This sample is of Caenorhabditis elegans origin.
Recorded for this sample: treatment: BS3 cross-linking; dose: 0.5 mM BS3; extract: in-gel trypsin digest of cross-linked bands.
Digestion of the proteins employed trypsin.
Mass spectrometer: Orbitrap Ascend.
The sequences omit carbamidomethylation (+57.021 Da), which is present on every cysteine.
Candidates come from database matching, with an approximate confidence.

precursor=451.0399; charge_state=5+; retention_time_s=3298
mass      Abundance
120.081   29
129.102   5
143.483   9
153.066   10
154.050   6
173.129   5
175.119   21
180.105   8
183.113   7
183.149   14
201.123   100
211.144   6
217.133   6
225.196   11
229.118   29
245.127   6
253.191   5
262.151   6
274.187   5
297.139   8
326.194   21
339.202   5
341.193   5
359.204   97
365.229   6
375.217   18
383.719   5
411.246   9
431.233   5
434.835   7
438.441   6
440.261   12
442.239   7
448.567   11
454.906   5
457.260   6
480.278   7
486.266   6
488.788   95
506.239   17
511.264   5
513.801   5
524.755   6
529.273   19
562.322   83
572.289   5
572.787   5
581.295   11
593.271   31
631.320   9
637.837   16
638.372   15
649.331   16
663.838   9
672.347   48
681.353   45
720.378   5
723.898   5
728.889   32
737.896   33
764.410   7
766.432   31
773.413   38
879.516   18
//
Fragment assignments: 175.119 is y1, 180.105 is y3++, 211.144 is b2-NH3, 245.127 is y2-NH3, 262.151 is y2, 297.139 is y5++, 341.193 is y3-H2O, 359.204 is y3, 365.229 is b3, 442.239 is y4-CH4SO, 506.239 is y4, 524.755 is b9++, 529.273 is y5-CH4SO, 572.289 is b10-H2O++, 572.787 is b10-NH3++, 581.295 is b10++, 593.271 is y5, 637.837 is b11++, 672.347 is b12-H2O++, 681.353 is b12++, 728.889 is b13-H2O++, 737.896 is b13++, 764.410 is b14-H2O++, 773.413 is b14++
Peptide call: KVHIN[Deamidated]GCHTLLSLALSM[Oxidation]PSR (prob. 90%)
Theoretical neutral mass: 2250.1613 Da | Precursor error: +0.8 ppm | Share of listed intensity explained: 42% | Bonds covered: 12 of 19 | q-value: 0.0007 | Taxon: Caenorhabditis elegans | Precursor neutral mass: 2250.163 Da | Residues the ladder does not order: K1-H3, I4-T9